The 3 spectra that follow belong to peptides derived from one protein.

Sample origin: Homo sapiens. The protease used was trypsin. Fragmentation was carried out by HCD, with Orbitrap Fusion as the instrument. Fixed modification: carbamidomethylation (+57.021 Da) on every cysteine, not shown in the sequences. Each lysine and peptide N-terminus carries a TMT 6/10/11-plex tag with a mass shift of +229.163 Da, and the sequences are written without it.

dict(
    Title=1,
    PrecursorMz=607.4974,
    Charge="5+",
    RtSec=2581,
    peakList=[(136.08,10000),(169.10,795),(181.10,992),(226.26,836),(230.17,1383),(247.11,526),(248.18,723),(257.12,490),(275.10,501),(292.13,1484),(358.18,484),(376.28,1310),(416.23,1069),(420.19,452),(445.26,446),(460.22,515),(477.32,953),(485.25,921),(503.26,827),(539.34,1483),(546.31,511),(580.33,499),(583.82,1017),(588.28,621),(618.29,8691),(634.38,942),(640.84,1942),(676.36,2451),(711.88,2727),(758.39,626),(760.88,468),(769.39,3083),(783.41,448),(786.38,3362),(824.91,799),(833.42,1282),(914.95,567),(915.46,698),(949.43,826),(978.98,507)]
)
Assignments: y1 +K = 376.28; y2 +Y = 539.34; y4 +ED = 783.41; y7²⁺ +NLR = 583.82; y8²⁺ +N = 640.84; y9²⁺ +A = 676.36; y10²⁺ +A = 711.88; y11²⁺ +D = 769.39; y12²⁺ +Q = 833.42; y13²⁺ +Y = 914.95; y14²⁺ +Q = 978.98; b2 +GE = 416.23; b3 +S = 503.26; b4 +D = 618.29; b6 +PA = 786.38; y11-NH3²⁺ = 760.88; y12-NH3²⁺ = 824.91; b3-H2O = 485.25; a6 = 758.39; int. PA = 169.10; int. QQ = 257.12; int. YQ = 292.13; int. YQQ = 420.19; int. PAYQ = 460.22; int. PAYQQ = 588.28; imm(Y) = 136.08; intact tag = 230.17
Peptide matches:
1. GESDPAYQQYQDAANNLREDYK (confidence 99%)

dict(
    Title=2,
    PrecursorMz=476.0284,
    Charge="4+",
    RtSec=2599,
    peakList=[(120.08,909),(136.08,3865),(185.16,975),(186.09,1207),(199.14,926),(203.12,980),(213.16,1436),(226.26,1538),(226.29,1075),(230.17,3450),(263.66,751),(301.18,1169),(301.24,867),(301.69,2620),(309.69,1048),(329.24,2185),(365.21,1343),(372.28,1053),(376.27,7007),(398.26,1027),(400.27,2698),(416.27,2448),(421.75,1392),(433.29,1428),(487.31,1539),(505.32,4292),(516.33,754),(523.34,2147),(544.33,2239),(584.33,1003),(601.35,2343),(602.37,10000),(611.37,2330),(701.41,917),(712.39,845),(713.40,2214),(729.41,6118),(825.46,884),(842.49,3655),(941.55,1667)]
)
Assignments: y1 +K = 376.27; y2 +E = 505.32; y3 +P = 602.37; y3²⁺ = 301.69; b1 +V = 329.24; b2 +S = 416.27; b3 +Q = 544.33; b4 +G = 601.35; b5 +Q = 729.41; b6 +L = 842.49; b7 +V = 941.55; y2-H2O = 487.31; y4-NH3 = 713.40; b2-H2O = 398.26; b5-NH3 = 712.39; b6-NH3 = 825.46; a1 = 301.24; a3 = 516.33; a5 = 701.41; int. LV-CO = 185.16; int. QG = 186.09; int. VV = 199.14; int. LV = 213.16; intact tag = 230.17
Peptide matches:
1. VSQGQLVVMQPEK (confidence 99%)

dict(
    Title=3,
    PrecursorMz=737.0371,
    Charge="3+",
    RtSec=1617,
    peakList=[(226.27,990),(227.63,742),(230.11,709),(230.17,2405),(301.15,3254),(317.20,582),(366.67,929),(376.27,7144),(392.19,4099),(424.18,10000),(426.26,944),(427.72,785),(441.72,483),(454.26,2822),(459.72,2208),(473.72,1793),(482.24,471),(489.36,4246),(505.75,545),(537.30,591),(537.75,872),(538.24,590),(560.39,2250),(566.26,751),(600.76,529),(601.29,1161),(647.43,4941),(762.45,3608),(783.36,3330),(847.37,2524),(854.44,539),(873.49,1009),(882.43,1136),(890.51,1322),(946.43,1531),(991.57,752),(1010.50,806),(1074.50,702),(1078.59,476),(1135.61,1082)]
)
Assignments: y1 +K = 376.27; y2 +I = 489.36; y3 +A = 560.39; y4 +S = 647.43; y5 +D = 762.45; y6 +Q = 890.51; y7 +T = 991.57; y8 +S = 1078.59; y9 +G = 1135.61; b1 +S = 317.20; b2 +H = 454.26; b2²⁺ = 227.63; b3 +M(ox) = 601.29; b3²⁺ = 301.15; b4²⁺ +M = 366.67; b5 +D = 847.37; b5²⁺ = 424.18; b6 +V = 946.43; b6²⁺ = 473.72; b7 +Q = 1074.50; b7²⁺ = 537.75; b8²⁺ +G = 566.26; y6-NH3 = 873.49; b3-CH4SO = 537.30; b5-CH4SO = 783.36; b6-CH4SO = 882.43; b7-CH4SO = 1010.50; b9-H2O²⁺ = 600.76; a2 = 426.26; int. TQ = 230.11; intact tag = 230.17
Peptide matches:
1. SHM(ox)MDVQGSTQDSAIK (confidence 98%)

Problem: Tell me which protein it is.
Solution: Protein disulfide-isomerase A4 (PDIA4, P13667).

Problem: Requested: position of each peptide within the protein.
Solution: GESDPAYQQYQDAANNLREDYK (314-335), VSQGQLVVMQPEK (350-362), SHMMDVQGSTQDSAIK (371-386).

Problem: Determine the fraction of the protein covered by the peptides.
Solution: 8% of the protein: 51 of 645 residues.